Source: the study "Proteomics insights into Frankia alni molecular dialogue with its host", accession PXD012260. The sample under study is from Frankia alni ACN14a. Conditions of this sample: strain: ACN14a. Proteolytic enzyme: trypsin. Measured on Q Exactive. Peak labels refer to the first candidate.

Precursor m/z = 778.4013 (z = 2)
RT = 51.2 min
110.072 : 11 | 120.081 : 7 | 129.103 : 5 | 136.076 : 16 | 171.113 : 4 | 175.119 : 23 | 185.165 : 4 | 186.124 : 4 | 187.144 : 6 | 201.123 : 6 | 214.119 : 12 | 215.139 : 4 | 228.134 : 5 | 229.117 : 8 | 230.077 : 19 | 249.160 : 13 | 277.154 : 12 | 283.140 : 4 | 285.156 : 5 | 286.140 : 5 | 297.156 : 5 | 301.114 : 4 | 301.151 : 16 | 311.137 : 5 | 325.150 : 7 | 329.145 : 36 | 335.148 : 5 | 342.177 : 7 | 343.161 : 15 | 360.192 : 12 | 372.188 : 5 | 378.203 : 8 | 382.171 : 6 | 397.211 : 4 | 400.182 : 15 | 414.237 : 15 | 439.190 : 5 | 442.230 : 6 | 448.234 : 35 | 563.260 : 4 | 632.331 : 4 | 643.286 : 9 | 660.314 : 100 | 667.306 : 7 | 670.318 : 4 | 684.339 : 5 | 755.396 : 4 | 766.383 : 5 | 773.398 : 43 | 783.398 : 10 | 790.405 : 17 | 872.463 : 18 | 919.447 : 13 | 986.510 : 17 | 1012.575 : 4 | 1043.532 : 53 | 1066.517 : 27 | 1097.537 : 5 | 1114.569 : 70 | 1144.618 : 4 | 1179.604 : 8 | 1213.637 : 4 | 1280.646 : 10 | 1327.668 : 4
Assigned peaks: {"internal VA": 171.113, "y1": 175.119, "internal NV-CO": 186.124, "a2": 201.123, "internal NV": 214.119, "internal GVA": 228.134, "b2": 229.117, "internal DGG": 230.077, "internal GGVA": 285.156, "b3": 286.140, "b4-H2O": 325.150, "internal DGGV": 329.145, "y2": 335.148, "internal VAGN": 342.177, "b4": 343.161, "a5": 414.237, "b5": 442.230, "y3": 448.234, "y4": 563.260, "y5-NH3": 643.286, "y5": 660.314, "b8-NH3": 667.306, "y6": 773.398, "b9": 783.398, "y7": 872.463, "y8": 986.510, "y9": 1043.532, "y10-NH3": 1097.537, "y10": 1114.569, "y11": 1213.637, "y13": 1327.668}
Matches:
* IDGGVAGNVIPDLC[Carbamidomethyl]R: very high
Modified residues: carbamidomethylation on C14
Monoisotopic mass: 1554.7824 Da
Matched intensity: 67%
Bond coverage: 13 of 14
Source protein: Succinyl-diaminopimelate desuccinylase (dapE, Q0RCS8)
Residues: 236-250
Taxon: Frankia alni
Neutral mass: 1554.788 Da
Likely also present: IYTIFEGTSEIQR (2+, m/z 778.90): b2 277.154, b3 378.203, y7 790.405, y8 919.447, y9 1066.517, y10 1179.604, y11 1280.646